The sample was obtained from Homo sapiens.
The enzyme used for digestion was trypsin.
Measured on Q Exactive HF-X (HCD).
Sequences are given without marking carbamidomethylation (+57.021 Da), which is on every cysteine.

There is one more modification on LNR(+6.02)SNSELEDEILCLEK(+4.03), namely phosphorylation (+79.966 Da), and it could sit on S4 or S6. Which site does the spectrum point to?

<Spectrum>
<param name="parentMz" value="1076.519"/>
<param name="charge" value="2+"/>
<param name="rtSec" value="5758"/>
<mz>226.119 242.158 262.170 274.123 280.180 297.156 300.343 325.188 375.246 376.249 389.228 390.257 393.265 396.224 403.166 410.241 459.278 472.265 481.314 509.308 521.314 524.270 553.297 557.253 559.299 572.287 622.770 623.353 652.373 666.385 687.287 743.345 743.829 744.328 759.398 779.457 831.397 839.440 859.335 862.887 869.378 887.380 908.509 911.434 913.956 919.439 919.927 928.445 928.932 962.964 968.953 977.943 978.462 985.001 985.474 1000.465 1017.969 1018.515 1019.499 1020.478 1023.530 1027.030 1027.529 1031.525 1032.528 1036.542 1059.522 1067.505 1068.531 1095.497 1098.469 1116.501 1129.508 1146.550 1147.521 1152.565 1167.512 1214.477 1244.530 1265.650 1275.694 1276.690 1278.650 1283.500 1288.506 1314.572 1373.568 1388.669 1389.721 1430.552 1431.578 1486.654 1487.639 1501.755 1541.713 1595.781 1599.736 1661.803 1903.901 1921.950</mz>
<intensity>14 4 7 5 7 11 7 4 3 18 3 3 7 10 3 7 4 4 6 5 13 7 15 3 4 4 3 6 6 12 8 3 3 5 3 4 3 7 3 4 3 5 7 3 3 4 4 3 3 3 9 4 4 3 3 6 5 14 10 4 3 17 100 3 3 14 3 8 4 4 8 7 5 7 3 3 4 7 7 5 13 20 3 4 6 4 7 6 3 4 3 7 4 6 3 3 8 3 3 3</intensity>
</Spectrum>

It sits on S4: LNR(+6.02)S(+79.97)NSELEDEILCLEK(+4.03). b4 at 557.253 and y13 at 1595.781 can be matched with the modification on S4, but not with it on S6.

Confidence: 0.98
Assignments: 280.180 (y2), 393.265 (y3), 553.297 (y4), 666.385 (y5), 779.457 (y6), 908.509 (y7), 1023.530 (y8), 1152.565 (y9), 1265.650 (y10), 1595.781 (y13), 962.964 (y15^2), 390.257 (b3), 557.253 (b4), 887.380 (b7), 1000.465 (b8), 1129.508 (b9), 1244.530 (b10), 622.770 (b10^2), 1373.568 (b11), 687.287 (b11^2), 1486.654 (b12), 743.829 (b12^2), 1599.736 (b13), 262.170 (y2-H2O), 913.956 (y15-H3PO4^2), 459.278 (b4-H3PO4), 869.378 (b7-H2O), 1031.525 (b9-H3PO4), 1146.550 (b10-H3PO4), 1388.669 (b12-H3PO4), 1501.755 (b13-H3PO4), 1661.803 (b14-H3PO4), 831.397 (b14-H3PO4^2), 1903.901 (b16-H3PO4), 1027.529 (precursor-H3PO4^2), 1067.505 (precursor-H2O^2), 274.123 (LC internal), 403.166 (CLE internal), 744.328 (b12^2+i), 1032.528 (b9-H3PO4+i)